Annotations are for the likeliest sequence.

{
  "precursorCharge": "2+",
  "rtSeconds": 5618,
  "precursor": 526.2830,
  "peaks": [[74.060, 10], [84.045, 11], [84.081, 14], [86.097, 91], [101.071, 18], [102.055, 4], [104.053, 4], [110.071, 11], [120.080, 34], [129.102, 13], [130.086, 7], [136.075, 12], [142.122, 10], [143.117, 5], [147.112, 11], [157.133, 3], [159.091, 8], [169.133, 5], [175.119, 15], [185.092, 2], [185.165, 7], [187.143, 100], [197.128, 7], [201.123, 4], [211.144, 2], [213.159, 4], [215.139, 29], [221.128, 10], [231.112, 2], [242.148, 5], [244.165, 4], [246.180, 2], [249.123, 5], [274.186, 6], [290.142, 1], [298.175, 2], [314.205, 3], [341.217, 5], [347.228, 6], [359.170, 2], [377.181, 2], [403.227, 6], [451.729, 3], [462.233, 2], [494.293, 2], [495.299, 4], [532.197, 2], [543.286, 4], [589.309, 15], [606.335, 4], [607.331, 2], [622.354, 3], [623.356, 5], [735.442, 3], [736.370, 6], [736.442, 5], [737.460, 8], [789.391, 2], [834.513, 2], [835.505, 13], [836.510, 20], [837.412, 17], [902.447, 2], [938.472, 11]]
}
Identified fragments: 175.119 is y1 +R, 290.142 is y2 +D, 403.227 is y3 +I, 589.309 is y4 +W, 736.370 is y5 +F, 837.412 is y6 +T, 938.472 is y7 +T, 215.139 is b2 +IT, 197.128 is b2-H2O, 298.175 is b3-H2O, 187.143 is a2, 221.128 is TF-CO internal, 231.112 is TF-H2O internal, 249.123 is TF internal, 74.060 is immonium T, 86.097 is immonium L/I, 120.080 is immonium F, 159.091 is immonium W
Candidates:
  ITTFWIDR, 99%
Theoretical neutral mass: 1050.5498 Da
Intensity explained: 58%
Bonds covered: 7 of 7
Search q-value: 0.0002
Species: Mytilus edulis
Looks chimeric with: TLVIQFTVK/2 at m/z 524.82, with 147.112 is y1, 246.180 is y2, 314.205 is b3, 347.228 is y3, 494.293 is y4, 622.354 is y5, 735.442 is y6

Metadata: Source organism: Mytilus edulis. Sample conditions: material: digestive gland mitochondria; extract: phosphoprotein enrichment; treatment: hypoxia-reoxygenation (10 min anoxia, 15 min reoxygenation). Proteins were cut into peptides with trypsin. The measurements were made on Q Exactive.